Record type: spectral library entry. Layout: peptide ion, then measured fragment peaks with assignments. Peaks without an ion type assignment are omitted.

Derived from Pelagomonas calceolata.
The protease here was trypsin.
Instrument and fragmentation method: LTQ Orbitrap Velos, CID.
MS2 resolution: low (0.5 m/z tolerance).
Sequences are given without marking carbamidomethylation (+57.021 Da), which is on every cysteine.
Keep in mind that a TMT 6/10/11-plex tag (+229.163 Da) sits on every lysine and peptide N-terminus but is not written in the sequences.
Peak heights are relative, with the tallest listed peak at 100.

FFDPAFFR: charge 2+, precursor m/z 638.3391
Mz: 305.2 height: 25 ion: y(2)-NH3
Mz: 322.2 height: 8 ion: y(2)
Mz: 349.3 height: 30 ion: a(1)
Mz: 377.2 height: 93 ion: b(1)
Mz: 378.2 height: 16 ion: b(1) 13C
Mz: 452.3 height: 22 ion: y(3)-NH3
Mz: 453.4 height: 8 ion: y(3)-NH3 13C
Mz: 469.3 height: 13 ion: y(3)
Mz: 496.3 height: 42 ion: a(2)
Mz: 523.3 height: 15 ion: y(4)-NH3
Mz: 524.4 height: 100 ion: b(2)
Mz: 525.4 height: 29 ion: b(2) 13C
Mz: 540.4 height: 7 ion: y(4)
Mz: 752.5 height: 5 ion: y(6)
Mz: 807.5 height: 15 ion: b(5)
Mz: 808.5 height: 7 ion: b(5) 13C
Mz: 899.5 height: 8 ion: y(7)
Mz: 954.6 height: 16 ion: b(6)
Mz: 955.6 height: 8 ion: b(6) 13C
Mz: 1101.7 height: 7 ion: b(7)
Confidence in the match: good

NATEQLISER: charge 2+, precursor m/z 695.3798
Mz: 316.2 height: 14 ion: a(1)
Mz: 344.2 height: 51 ion: b(1)
Mz: 387.3 height: 29 ion: a(2)
Mz: 391.2 height: 17 ion: y(3)
Mz: 415.3 height: 36 ion: b(2)
Mz: 498.2 height: 10 ion: b(3)-H2O
Mz: 504.2 height: 19 ion: y(4)
Mz: 516.3 height: 33 ion: b(3)
Mz: 617.4 height: 36 ion: y(5)
Mz: 645.4 height: 81 ion: b(4)
Mz: 646.4 height: 23 ion: b(4) 13C
Mz: 727.4 height: 11 ion: y(6)-H2O
Mz: 728.4 height: 16 ion: y(6)-NH3
Mz: 745.5 height: 76 ion: y(6)
Mz: 746.4 height: 29 ion: y(6) 13C
Mz: 773.4 height: 94 ion: b(5)
Mz: 774.4 height: 37 ion: b(5) 13C
Mz: 858.5 height: 16 ion: a(6)
Mz: 869.5 height: 13 ion: b(6)-NH3
Mz: 874.5 height: 21 ion: y(7)
Mz: 875.5 height: 11 ion: y(7) 13C
Mz: 886.5 height: 100 ion: b(6)
Mz: 887.5 height: 43 ion: b(6) 13C
Mz: 975.5 height: 48 ion: y(8)
Mz: 976.6 height: 21 ion: y(8) 13C
Mz: 999.6 height: 65 ion: b(7)
Mz: 1000.6 height: 29 ion: b(7) 13C
Mz: 1046.6 height: 40 ion: y(9)
Mz: 1047.6 height: 21 ion: y(9) 13C
Mz: 1086.6 height: 13 ion: b(8)
Mz: 1197.7 height: 21 ion: b(9)-H2O
Mz: 1215.6 height: 37 ion: b(9)
Mz: 1216.7 height: 25 ion: b(9) 13C
Confidence in the match: firm

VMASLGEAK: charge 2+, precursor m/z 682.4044
Mz: 301.3 height: 36 ion: a(1)
Mz: 329.3 height: 62 ion: b(1)
Mz: 376.3 height: 32 ion: y(1)
Mz: 432.3 height: 10 ion: a(2)
Mz: 447.4 height: 68 ion: y(2)
Mz: 448.4 height: 12 ion: y(2) 13C
Mz: 460.3 height: 66 ion: b(2)
Mz: 461.3 height: 20 ion: b(2) 13C
Mz: 503.4 height: 13 ion: a(3)
Mz: 531.4 height: 52 ion: b(3)
Mz: 532.4 height: 12 ion: b(3) 13C
Mz: 576.5 height: 21 ion: y(3)
Mz: 590.4 height: 9 ion: a(4)
Mz: 600.4 height: 16 ion: b(4)-H2O
Mz: 618.4 height: 53 ion: b(4)
Mz: 619.4 height: 15 ion: b(4) 13C
Mz: 633.5 height: 100 ion: y(4)
Mz: 634.4 height: 21 ion: y(4) 13C
Mz: 703.6 height: 11 ion: a(5)
Mz: 713.5 height: 23 ion: b(5)-H2O
Mz: 714.5 height: 10 ion: b(5)-H2O 13C
Mz: 731.5 height: 30 ion: b(5)
Mz: 746.6 height: 36 ion: y(5)
Mz: 747.7 height: 15 ion: y(5) 13C
Mz: 788.5 height: 22 ion: b(6)
Mz: 789.6 height: 8 ion: b(6) 13C
Mz: 815.6 height: 8 ion: y(6)-H2O
Mz: 833.6 height: 60 ion: y(6)
Mz: 834.6 height: 24 ion: y(6) 13C
Mz: 904.7 height: 58 ion: y(7)
Mz: 905.7 height: 23 ion: y(7) 13C
Mz: 917.6 height: 54 ion: b(7)
Mz: 918.6 height: 21 ion: b(7) 13C
Mz: 988.6 height: 19 ion: b(8)
Mz: 989.6 height: 7 ion: b(8) 13C
Mz: 1035.7 height: 77 ion: y(8)
Mz: 1036.7 height: 32 ion: y(8) 13C
Confidence in the match: firm

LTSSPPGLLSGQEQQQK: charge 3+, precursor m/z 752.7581
Mz: 376.2 height: 62 ion: y(1)
Mz: 377.2 height: 15 ion: y(1) 13C
Mz: 487.3 height: 15 ion: y(2)-NH3
Mz: 491.8 height: 35 ion: b(8)^2
Mz: 504.3 height: 78 ion: y(2)
Mz: 531.3 height: 23 ion: b(3)
Mz: 548.3 height: 43 ion: b(9)^2
Mz: 581.2 height: 29 ion: y(8)^2
Mz: 591.9 height: 26 ion: b(10)^2
Mz: 600.3 height: 100 ion: b(4)-H2O
Mz: 615.4 height: 14 ion: y(3)-NH3
Mz: 618.4 height: 71 ion: b(4)
Mz: 619.4 height: 23 ion: b(4) 13C
Mz: 632.4 height: 44 ion: y(3)
Mz: 633.3 height: 19 ion: y(3) 13C
Mz: 638.1 height: 18 ion: y(9)^2
Mz: 760.5 height: 20 ion: y(4)
Mz: 820.2 height: 33 ion: y(13)^2
Mz: 869.5 height: 20 ion: b(7)
Mz: 871.5 height: 14 ion: y(5)-H2O
Mz: 877.0 height: 51 ion: b(15)^2
Mz: 889.5 height: 21 ion: y(5)
Mz: 941.3 height: 61 ion: b(16)^2
Mz: 982.5 height: 47 ion: b(8)
Mz: 983.6 height: 22 ion: b(8) 13C
Mz: 1074.5 height: 16 ion: y(7)
Mz: 1095.7 height: 54 ion: b(9)
Mz: 1096.6 height: 32 ion: b(9) 13C
Mz: 1161.6 height: 17 ion: y(8)
Mz: 1182.6 height: 22 ion: b(10)
Confidence in the match: firm

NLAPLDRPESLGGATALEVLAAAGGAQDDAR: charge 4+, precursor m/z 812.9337
Mz: 246.2 height: 9 ion: y(2)
Mz: 476.3 height: 10 ion: y(4)
Mz: 604.3 height: 21 ion: y(5)
Mz: 675.4 height: 23 ion: y(6)
Mz: 676.4 height: 6 ion: y(6) 13C
Mz: 732.4 height: 72 ion: y(7)
Mz: 733.4 height: 23 ion: y(7) 13C
Mz: 789.4 height: 50 ion: y(8)
Mz: 790.4 height: 10 ion: y(8) 13C
Mz: 860.5 height: 36 ion: y(9)
Mz: 861.9 height: 36 ion: b(15)^2
Mz: 931.5 height: 23 ion: y(10)
Mz: 932.5 height: 8 ion: y(10) 13C
Mz: 953.6 height: 16 ion: b(17)^2
Mz: 1002.6 height: 10 ion: y(11)
Mz: 1018.5 height: 100 ion: b(18)^2
Mz: 1159.8 height: 7 ion: b(21)^2
Mz: 1230.8 height: 5 ion: b(23)^2
Confidence in the match: firm

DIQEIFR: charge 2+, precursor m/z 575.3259
Mz: 175.1 height: 15 ion: y(1)
Mz: 305.2 height: 18 ion: y(2)-NH3
Mz: 322.2 height: 5 ion: y(2)
Mz: 345.2 height: 41 ion: b(1)
Mz: 418.4 height: 3 ion: y(3)-NH3
Mz: 430.3 height: 7 ion: a(2)
Mz: 435.4 height: 53 ion: y(3)
Mz: 436.3 height: 11 ion: y(3) 13C
Mz: 458.3 height: 19 ion: b(2)
Mz: 459.4 height: 6 ion: b(2) 13C
Mz: 586.4 height: 25 ion: b(3)
Mz: 587.3 height: 6 ion: b(3) 13C
Mz: 675.5 height: 4 ion: y(5)-NH3
Mz: 687.4 height: 18 ion: a(4)
Mz: 692.5 height: 10 ion: y(5)
Mz: 693.4 height: 5 ion: y(5) 13C
Mz: 698.4 height: 2 ion: b(4)-NH3
Mz: 715.5 height: 100 ion: b(4)
Mz: 716.5 height: 31 ion: b(4) 13C
Mz: 805.6 height: 41 ion: y(6)
Mz: 828.6 height: 51 ion: b(5)
Mz: 829.5 height: 22 ion: b(5) 13C
Mz: 947.6 height: 4 ion: a(6)
Mz: 975.7 height: 22 ion: b(6)
Mz: 976.7 height: 9 ion: b(6) 13C
Confidence in the match: firm